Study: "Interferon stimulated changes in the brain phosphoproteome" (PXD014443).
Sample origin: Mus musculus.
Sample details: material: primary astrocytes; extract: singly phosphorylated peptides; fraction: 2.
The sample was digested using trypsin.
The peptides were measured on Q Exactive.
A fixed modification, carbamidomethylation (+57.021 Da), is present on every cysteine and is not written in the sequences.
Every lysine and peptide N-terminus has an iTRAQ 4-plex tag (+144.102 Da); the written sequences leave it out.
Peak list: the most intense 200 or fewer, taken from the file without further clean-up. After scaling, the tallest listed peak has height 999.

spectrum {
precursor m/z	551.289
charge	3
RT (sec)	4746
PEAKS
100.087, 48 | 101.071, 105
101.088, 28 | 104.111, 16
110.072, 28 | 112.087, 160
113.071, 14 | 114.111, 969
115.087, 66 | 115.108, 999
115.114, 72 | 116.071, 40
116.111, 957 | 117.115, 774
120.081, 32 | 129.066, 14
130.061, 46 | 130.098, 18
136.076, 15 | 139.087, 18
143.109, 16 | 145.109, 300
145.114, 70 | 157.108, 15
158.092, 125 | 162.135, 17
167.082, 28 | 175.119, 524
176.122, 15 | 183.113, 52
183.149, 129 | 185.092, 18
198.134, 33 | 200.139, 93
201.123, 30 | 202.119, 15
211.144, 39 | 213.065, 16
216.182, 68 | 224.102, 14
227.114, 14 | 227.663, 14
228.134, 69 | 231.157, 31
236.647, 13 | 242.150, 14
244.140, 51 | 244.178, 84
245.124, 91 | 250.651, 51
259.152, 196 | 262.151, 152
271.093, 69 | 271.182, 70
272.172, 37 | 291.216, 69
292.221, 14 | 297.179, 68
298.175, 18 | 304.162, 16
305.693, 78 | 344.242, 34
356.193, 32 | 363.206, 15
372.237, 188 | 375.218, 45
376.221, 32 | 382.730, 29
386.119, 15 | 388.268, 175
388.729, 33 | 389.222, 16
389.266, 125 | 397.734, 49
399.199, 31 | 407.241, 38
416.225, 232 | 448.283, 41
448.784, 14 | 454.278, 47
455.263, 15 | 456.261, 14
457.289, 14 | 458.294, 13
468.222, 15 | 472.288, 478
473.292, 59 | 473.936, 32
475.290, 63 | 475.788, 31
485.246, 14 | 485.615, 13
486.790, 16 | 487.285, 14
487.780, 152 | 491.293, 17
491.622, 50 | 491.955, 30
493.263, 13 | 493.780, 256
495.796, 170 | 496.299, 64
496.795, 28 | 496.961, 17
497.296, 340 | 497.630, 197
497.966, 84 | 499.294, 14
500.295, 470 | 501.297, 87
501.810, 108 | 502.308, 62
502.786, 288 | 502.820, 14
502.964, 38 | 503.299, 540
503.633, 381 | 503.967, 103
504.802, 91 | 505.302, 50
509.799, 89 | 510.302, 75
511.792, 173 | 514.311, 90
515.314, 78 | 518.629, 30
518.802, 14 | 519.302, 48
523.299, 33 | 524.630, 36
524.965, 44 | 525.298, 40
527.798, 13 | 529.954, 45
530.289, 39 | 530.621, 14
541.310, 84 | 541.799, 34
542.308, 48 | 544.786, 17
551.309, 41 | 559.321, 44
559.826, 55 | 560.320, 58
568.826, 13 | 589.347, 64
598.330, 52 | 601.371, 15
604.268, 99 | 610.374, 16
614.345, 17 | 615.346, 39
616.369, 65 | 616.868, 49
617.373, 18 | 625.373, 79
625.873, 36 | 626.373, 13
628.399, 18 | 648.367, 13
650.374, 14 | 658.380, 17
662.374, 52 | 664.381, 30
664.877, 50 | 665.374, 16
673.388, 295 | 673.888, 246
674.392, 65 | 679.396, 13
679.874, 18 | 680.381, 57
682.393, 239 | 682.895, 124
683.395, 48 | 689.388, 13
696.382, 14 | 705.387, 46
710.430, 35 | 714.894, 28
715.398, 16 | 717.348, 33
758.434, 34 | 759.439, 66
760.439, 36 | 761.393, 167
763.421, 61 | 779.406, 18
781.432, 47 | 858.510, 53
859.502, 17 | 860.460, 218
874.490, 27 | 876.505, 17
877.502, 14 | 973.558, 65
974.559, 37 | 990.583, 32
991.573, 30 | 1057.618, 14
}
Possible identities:
* NLQPLM(+15.99)RS(+79.97)PISR	high, 99%
Molecular formula: C64[13C]3H119N21[15N]O22PS | Calculated mass: 1650.8399 Da | Backbone bonds with an ion: 7 of 11 | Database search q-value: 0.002 | Organism: Mus musculus | Observed mass: 1650.845 Da | Stretches of unproven order: P4-L5, M6-S8, P9-I10
Peak assignments: 175.119 -> y1, 262.151 -> y2, 472.288 -> y4, 236.647 -> y4++, 259.152 -> b1, 372.237 -> b2, 500.295 -> b3, 710.430 -> b5, 157.108 -> y1-H2O, 158.092 -> y1-NH3, 244.140 -> y2-H2O, 245.124 -> y2-NH3, 454.278 -> y4-H2O, 455.263 -> y4-NH3, 228.134 -> y4-NH3++, 541.310 -> y5-H3PO4, 527.798 -> y9-H3PO4++, 648.367 -> y11-H3PO4++, 541.799 -> b8-H3PO4++, 231.157 -> a1, 344.242 -> a2, 518.629 -> parent-H3PO4+++, 529.954 -> parent-CH4SO+++, 298.175 -> int PIS, 101.071 -> imm. Q, 112.087 -> imm. R-NH3, 145.109 -> tag ion, 114.111 -> reporter ion, 115.108 -> reporter ion, 115.114 -> reporter ion, 116.111 -> reporter ion, 117.115 -> reporter ion, 176.122 -> y1 isotope, 473.292 -> y4 isotope, 501.297 -> b3 isotope, 530.289 -> parent-CH4SO+++ isotope, 530.621 -> parent-CH4SO+++ 2nd isotope, 542.308 -> y5-H3PO4 isotope